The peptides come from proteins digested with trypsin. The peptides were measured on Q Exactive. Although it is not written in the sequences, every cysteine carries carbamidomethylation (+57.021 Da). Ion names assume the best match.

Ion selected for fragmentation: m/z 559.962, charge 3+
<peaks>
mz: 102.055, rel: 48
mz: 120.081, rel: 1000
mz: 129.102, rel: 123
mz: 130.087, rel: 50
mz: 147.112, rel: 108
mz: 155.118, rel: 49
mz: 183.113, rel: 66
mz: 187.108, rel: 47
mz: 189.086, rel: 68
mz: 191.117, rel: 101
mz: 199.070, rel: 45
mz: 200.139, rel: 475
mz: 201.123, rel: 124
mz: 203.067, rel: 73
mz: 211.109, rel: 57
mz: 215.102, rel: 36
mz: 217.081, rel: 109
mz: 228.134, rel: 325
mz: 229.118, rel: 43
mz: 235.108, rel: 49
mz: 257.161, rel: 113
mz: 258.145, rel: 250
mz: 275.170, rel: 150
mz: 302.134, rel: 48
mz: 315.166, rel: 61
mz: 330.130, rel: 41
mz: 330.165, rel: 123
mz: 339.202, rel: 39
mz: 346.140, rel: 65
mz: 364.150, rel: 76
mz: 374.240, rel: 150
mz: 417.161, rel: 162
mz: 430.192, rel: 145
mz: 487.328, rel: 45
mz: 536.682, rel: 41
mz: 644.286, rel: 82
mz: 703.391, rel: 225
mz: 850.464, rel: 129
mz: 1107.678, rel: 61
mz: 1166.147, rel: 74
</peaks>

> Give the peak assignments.
147.112 (y1+ +K), 275.170 (y2+ +Q), 374.240 (y3+ +V), 703.391 (y6+ +SEI), 850.464 (y7+ +F), 228.134 (b2+ +NL), 315.166 (b3+ +S), 430.192 (b4+ +D), 644.286 (b6+ +VD), 129.102 (y1-H2O+), 130.087 (y1-NH3+), 257.161 (y2-H2O+), 258.145 (y2-NH3+), 211.109 (b2-NH3+), 200.139 (a2+), 183.113 (internal-LS-H2O), 187.108 (internal-DV-CO), 189.086 (internal-SE-CO), 199.070 (internal-SE-H2O), 201.123 (internal-LS), 203.067 (internal-SD), 215.102 (internal-DV), 217.081 (internal-SE), 229.118 (internal-DI), 235.108 (internal-FS), 302.134 (internal-SDV), 330.130 (internal-DVD), 330.165 (internal-SEI), 346.140 (internal-FSE-H2O), 364.150 (internal-FSE), 417.161 (internal-SDVD), 102.055 (E immonium), 120.081 (F immonium)

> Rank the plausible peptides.
NLSDVDIAFSEIVQK
Estimated probability: 0.99

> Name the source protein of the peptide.
Methyl-accepting chemotaxis protein (HMPREF9195_01046, A0AA87TF93, Treponema medium), residues 242 to 256.

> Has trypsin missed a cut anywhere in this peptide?
No site was missed.